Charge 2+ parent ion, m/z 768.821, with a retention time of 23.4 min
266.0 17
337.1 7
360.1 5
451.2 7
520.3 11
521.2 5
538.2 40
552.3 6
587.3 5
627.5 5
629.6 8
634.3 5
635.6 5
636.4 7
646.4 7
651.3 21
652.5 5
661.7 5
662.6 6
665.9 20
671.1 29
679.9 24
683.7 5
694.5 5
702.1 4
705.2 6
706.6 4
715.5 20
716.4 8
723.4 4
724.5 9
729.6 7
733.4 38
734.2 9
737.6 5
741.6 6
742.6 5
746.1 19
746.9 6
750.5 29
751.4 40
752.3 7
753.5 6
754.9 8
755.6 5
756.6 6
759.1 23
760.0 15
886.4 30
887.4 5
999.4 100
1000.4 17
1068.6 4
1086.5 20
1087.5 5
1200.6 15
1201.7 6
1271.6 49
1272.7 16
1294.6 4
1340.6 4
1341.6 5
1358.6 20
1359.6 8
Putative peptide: YDAANHDVISNASC[+57.0215] - confident
Modifications: carbamidomethylation on C14
Backbone bonds with an ion: 7 of 13
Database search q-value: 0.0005
Source protein: Glyceraldehyde-3-phosphate dehydrogenase 1 (gapA, P09124)
Species: Bacillus subtilis
Measured neutral mass: 1535.627 Da
Residues whose order the peaks leave open: Y1-D7
What each peak is: y2 266.0 | y3 337.1 | y4 451.2 | y5 538.2 | y6-NH3 634.3 | y6 651.3 | y6 M+1 652.5 | b13++ 679.9 | y7 750.5 | b8 886.4 | b8 M+1 887.4 | b9 999.4 | b9 M+1 1000.4 | b10-H2O 1068.6 | b10 1086.5 | b10 M+1 1087.5 | b11 1200.6 | b11 M+1 1201.7 | b12 1271.6 | b12 M+1 1272.7 | b13-H2O 1340.6 | b13-NH3 1341.6 | b13 1358.6 | b13 M+1 1359.6

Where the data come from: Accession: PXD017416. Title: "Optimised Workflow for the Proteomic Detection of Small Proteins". The sample was prepared from Bacillus subtilis subsp. subtilis str. 168. Experimental condition: strain: 168 trp+; material: cells (intracellular proteins); extract: Lys-C digest; method: LTQ Orbitrap Elite, CID. Fragmentation by CID. Low-resolution MS/MS; allow 0.5 m/z on fragment masses.